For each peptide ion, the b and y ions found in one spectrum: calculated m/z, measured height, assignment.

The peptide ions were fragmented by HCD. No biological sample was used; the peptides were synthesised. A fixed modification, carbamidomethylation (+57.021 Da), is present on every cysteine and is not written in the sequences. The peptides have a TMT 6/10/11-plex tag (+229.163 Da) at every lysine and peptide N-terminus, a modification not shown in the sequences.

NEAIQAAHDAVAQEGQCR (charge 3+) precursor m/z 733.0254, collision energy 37
Masse 175.119 Int. 21 y1 / Masse 325.140 Int. 2 y5^2+ / Masse 335.150 Int. 3 y2 / Masse 344.213 Int. 6 b1 / Masse 473.256 Int. 18 b2 /
Masse 520.230 Int. 32 y4 / Masse 532.788 Int. 17 b8^2+ / Masse 544.293 Int. 60 b3 / Masse 590.301 Int. 100 b9^2+ / Masse 625.820 Int. 51 b10^2+ /
Masse 635.783 Int. 11 y11^2+ / Masse 649.272 Int. 14 y5 / Masse 657.377 Int. 51 b4 / Masse 675.354 Int. 11 b11^2+ / Masse 710.873 Int. 8 b12^2+ /
Masse 774.902 Int. 3 b13^2+ / Masse 777.331 Int. 20 y6 / Masse 785.435 Int. 46 b5 / Masse 839.423 Int. 5 b14^2+ / Masse 848.368 Int. 71 y7 /
Masse 856.473 Int. 54 b6 / Masse 927.510 Int. 67 b7 / Masse 947.436 Int. 34 y8 / Masse 1018.473 Int. 57 y9 / Masse 1133.500 Int. 60 y10 /
Masse 1179.596 Int. 2 b9 / Masse 1270.559 Int. 18 y11 / Masse 1341.596 Int. 7 y12 / Masse 1412.634 Int. 4 y13

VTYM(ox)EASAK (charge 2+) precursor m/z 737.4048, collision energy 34
Masse 329.239 Int. 100 b1 / Masse 376.276 Int. 42 y1 / Masse 430.286 Int. 51 b2 / Masse 447.313 Int. 26 y2 / Masse 534.345 Int. 35 y3 /
Masse 593.350 Int. 29 b3 / Masse 605.382 Int. 39 y4 / Masse 734.425 Int. 28 y5 / Masse 740.385 Int. 7 b4 / Masse 869.428 Int. 9 b5 /
Masse 881.460 Int. 7 y6 / Masse 940.465 Int. 6 b6 / Masse 1027.497 Int. 6 b7 / Masse 1044.523 Int. 5 y7 / Masse 1098.534 Int. 5 b8 /
Masse 1145.571 Int. 16 y8

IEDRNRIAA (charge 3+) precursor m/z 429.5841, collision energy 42
Masse 161.092 Int. 30 y2 / Masse 343.254 Int. 100 b1 / Masse 350.714 Int. 54 y6^2+ / Masse 372.216 Int. 32 b4^2+ / Masse 408.228 Int. 32 y7^2+ /
Masse 429.238 Int. 26 b5^2+ / Masse 430.277 Int. 11 y4 / Masse 472.297 Int. 69 b2 / Masse 472.749 Int. 14 y8^2+ / Masse 507.288 Int. 8 b6^2+ /
Masse 544.320 Int. 26 y5 / Masse 587.324 Int. 48 b3 / Masse 743.425 Int. 5 b4 / Masse 815.448 Int. 5 y7 / Masse 857.468 Int. 13 b5

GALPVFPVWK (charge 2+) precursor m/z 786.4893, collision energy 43
Masse 287.192 Int. 26 b1 / Masse 358.229 Int. 100 b2 / Masse 376.276 Int. 36 y1 / Masse 471.313 Int. 76 b3 / Masse 562.355 Int. 41 y2 /
Masse 568.366 Int. 11 b4 / Masse 661.423 Int. 6 y3 / Masse 667.434 Int. 22 b5 / Masse 758.476 Int. 39 y4 / Masse 814.502 Int. 13 b6 /
Masse 905.545 Int. 10 y5 / Masse 1004.613 Int. 1 y6 / Masse 1010.624 Int. 2 b8 / Masse 1101.666 Int. 6 y7

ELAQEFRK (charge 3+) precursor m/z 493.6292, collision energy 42
Masse 266.692 Int. 2 y2^2+ / Masse 340.226 Int. 52 y3^2+ / Masse 359.213 Int. 58 b1 / Masse 376.276 Int. 100 y1 / Masse 468.777 Int. 4 y5^2+ /
Masse 472.297 Int. 64 b2 / Masse 504.295 Int. 11 y6^2+ / Masse 543.334 Int. 62 b3 / Masse 552.306 Int. 8 b7^2+ / Masse 560.837 Int. 23 y7^2+ /
Masse 671.393 Int. 33 b4 / Masse 800.435 Int. 25 b5 / Masse 947.504 Int. 6 b6 / Masse 1007.584 Int. 5 y6

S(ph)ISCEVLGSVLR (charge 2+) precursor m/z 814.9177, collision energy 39
Masse 175.119 Int. 100 y1 / Masse 288.203 Int. 11 y2 / Masse 387.271 Int. 6 y3 / Masse 397.169 Int. 32 b1 / Masse 474.303 Int. 8 y4 /
Masse 531.325 Int. 27 y5 / Masse 644.409 Int. 19 y6 / Masse 743.477 Int. 29 y7 / Masse 872.520 Int. 10 y8 / Masse 886.358 Int. 15 b5 /
Masse 985.426 Int. 8 b6 / Masse 1032.551 Int. 14 y9 / Masse 1119.583 Int. 29 y10 / Masse 1232.667 Int. 19 y11

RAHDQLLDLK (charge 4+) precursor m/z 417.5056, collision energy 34
Masse 237.136 Int. 1 b4^3+ / Masse 245.184 Int. 2 y2^2+ / Masse 279.822 Int. 4 b5^3+ / Masse 297.687 Int. 3 b3^2+ / Masse 355.201 Int. 61 b4^2+ /
Masse 376.276 Int. 71 y1 / Masse 386.271 Int. 1 b1 / Masse 419.230 Int. 100 b5^2+ / Masse 475.772 Int. 44 b6^2+ / Masse 489.360 Int. 21 y2 /
Masse 532.314 Int. 6 b7^2+ / Masse 589.828 Int. 28 b8^2+ / Masse 604.387 Int. 23 y3 / Masse 709.394 Int. 2 b4 / Masse 717.471 Int. 1 y4 /
Masse 837.453 Int. 1 b5

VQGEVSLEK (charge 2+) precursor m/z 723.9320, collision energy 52
Masse 329.239 Int. 100 b1 / Masse 376.276 Int. 62 y1 / Masse 457.297 Int. 42 b2 / Masse 505.318 Int. 13 y2 / Masse 514.319 Int. 29 b3 /
Masse 618.402 Int. 5 y3 / Masse 643.361 Int. 49 b4 / Masse 705.434 Int. 6 y4 / Masse 742.430 Int. 7 b5 / Masse 829.462 Int. 7 b6

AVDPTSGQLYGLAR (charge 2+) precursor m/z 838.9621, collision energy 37
Masse 175.119 Int. 15 y1 / Masse 246.156 Int. 2 y2 / Masse 301.207 Int. 31 b1 / Masse 400.276 Int. 15 b2 / Masse 416.262 Int. 4 y4 /
Masse 515.303 Int. 66 b3 / Masse 579.325 Int. 4 y5 / Masse 692.409 Int. 2 y6 / Masse 713.403 Int. 5 b5 / Masse 800.435 Int. 3 b6 /
Masse 820.468 Int. 2 y7 / Masse 857.457 Int. 3 b7 / Masse 964.521 Int. 3 y9 / Masse 985.515 Int. 10 b8 / Masse 1065.569 Int. 3 y10 /
Masse 1098.599 Int. 5 b9 / Masse 1162.621 Int. 100 y11 / Masse 1261.663 Int. 1 b10 / Masse 1277.648 Int. 8 y12 / Masse 1318.684 Int. 3 b11 /
Masse 1376.717 Int. 5 y13 / Masse 1502.805 Int. 2 b13

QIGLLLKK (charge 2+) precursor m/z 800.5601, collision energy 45
Masse 358.229 Int. 91 b1 / Masse 376.276 Int. 100 y1 / Masse 471.313 Int. 27 b2 / Masse 528.334 Int. 48 b3 / Masse 641.418 Int. 39 b4 /
Masse 733.534 Int. 31 y2 / Masse 754.502 Int. 27 b5 / Masse 846.618 Int. 18 y3 / Masse 959.702 Int. 10 y4 / Masse 1129.807 Int. 10 y6 /
Masse 1242.891 Int. 9 y7